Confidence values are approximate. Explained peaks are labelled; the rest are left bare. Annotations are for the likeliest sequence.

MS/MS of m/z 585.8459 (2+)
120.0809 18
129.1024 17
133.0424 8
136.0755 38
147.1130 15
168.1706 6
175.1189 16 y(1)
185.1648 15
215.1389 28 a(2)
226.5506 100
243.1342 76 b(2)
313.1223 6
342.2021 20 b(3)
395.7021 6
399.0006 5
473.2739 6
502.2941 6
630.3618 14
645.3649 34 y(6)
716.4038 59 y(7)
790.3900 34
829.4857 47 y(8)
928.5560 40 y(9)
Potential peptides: {"LEVIAGNVVTR": "99%"}
Mods: none
Molecular formula: C51H91N15O16
Calculated mass: 1169.6768 Da
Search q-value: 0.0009
Stretches of unproven order: L1-E2, G6-T10

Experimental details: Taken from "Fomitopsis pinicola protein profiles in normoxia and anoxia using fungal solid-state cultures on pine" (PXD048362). Sample origin: Fomitopsis pinicola. The proteins were cleaved with trypsin. The data come from Orbitrap Exploris 480.